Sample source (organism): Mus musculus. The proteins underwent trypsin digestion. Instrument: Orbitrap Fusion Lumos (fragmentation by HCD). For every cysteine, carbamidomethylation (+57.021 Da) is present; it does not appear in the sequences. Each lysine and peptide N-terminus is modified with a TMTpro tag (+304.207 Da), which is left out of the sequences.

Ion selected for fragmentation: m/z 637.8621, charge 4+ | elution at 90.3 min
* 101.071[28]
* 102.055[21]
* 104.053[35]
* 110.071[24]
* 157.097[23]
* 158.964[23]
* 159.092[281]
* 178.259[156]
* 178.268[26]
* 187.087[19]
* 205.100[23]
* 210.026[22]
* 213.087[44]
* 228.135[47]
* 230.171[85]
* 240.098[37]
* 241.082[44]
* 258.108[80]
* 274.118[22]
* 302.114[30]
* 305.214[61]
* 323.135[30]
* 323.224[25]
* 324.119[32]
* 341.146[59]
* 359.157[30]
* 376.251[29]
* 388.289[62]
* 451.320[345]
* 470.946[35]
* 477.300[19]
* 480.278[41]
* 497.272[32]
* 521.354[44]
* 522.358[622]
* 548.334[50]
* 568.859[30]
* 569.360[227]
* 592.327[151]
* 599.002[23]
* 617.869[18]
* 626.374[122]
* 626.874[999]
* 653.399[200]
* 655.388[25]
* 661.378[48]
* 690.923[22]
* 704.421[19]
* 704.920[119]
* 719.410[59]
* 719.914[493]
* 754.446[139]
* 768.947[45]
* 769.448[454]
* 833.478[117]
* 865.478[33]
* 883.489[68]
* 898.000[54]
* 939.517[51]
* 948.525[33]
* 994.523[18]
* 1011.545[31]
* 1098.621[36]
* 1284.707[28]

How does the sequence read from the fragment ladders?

The neutral mass calculated from the precursor m/z 637.8621 and charge 4+ is 2547.419 Da.

Reading from the C-terminal end, the y series starts at water plus a proton (19.018):
y1 451.320: +432.302 = K(+304.21)
y2 522.358: +71.038 = A
y3 653.399: +131.041 = M
y4 754.446: +101.047 = T
y5 883.489: +129.043 = E
y6 1011.545: +128.056 = Q
MH+ exceeds the last y ion by 1536.88, corresponding to an unresolved gap

b fragments, read from the N-terminus, starting with one proton (1.007):
b1 376.251: +375.244 = A with the terminal +304.21
b2 477.300: +101.049 = T
b3 592.327: +115.027 = D

b 592.327 plus y 1011.545 differs from the neutral mass plus two protons by 945.56 = an unresolved gap

So far the sequence reads ATD<945.56>QETMAK, with masses in place of the unread parts.

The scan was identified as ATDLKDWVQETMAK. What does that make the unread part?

- LK[TMTpro]DWV: calculated 945.561, observed 945.56
Whole peptide: calculated 2547.419 Da, measured 2547.419.

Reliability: confident
Peak identities:
101.071: imm(Q)
102.055: imm(E)
104.053: imm(M)
159.092: imm(W)
228.135: internal VQ
240.098: internal QE-H2O
258.108: internal QE
274.118: internal DW-CO
302.114: internal DW
305.214: whole tag
341.146: internal QET-H2O
359.157: internal QET
376.251: b_1
451.320: y_1
477.300: b_2
497.272: y_6-H2O++
522.358: y_2
548.334: internal KD
569.360: b_5++
592.327: b_3
617.869: b_6-H2O++
626.874: b_6++
653.399: y_3
719.914: b_7++
754.446: y_4
769.448: b_8++
833.478: b_9++
865.478: y_5-H2O
883.489: y_5
898.000: b_10++
939.517: b_11-H2O++
948.525: b_11++
994.523: y_6-NH3
1011.545: y_6